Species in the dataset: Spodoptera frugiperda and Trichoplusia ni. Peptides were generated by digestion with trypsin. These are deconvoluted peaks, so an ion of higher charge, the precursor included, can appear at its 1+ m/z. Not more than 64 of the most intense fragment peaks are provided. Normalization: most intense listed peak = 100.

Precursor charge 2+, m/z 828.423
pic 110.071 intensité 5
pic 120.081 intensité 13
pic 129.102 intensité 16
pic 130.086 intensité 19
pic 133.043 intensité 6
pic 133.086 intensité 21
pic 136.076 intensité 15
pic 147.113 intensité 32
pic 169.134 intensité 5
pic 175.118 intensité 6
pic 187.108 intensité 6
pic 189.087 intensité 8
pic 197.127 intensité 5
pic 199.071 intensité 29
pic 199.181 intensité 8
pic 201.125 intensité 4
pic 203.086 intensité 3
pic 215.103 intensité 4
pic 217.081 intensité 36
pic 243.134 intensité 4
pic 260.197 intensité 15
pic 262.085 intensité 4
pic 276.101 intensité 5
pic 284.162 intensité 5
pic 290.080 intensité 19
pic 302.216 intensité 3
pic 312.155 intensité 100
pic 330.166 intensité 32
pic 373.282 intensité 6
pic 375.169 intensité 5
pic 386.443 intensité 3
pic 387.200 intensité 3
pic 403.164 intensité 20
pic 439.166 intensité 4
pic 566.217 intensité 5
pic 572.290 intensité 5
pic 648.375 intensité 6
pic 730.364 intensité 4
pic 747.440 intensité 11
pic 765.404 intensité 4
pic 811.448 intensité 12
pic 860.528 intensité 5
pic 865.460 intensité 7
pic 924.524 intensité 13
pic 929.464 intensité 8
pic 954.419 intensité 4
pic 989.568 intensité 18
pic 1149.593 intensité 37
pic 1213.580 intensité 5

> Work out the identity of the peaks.
147.113 y1 | 260.197 y2 | 373.282 y3 | 648.375 y5 | 924.524 y7 | 217.081 b2 | 330.166 b3 | 129.102 y1-H2O | 130.086 y1-NH3 | 747.440 y6-CH4SO | 860.528 y7-CH4SO | 989.568 y8-CH4SO | 1149.593 y9-CH4SO | 199.071 b2-H2O | 312.155 b3-H2O | 189.087 a2 | 243.134 internal EL | 262.085 internal C[Carbamidomethyl]E-CO | 276.101 internal M[Oxidation]Q | 290.080 internal C[Carbamidomethyl]E | 403.164 internal LC[Carbamidomethyl]E | 439.166 internal YM[Oxidation]Q | 133.043 imm. C(cam) | 136.076 imm. Y

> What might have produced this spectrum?
* DTLLC[Carbamidomethyl]ELYM[Oxidation]QLIK: 99%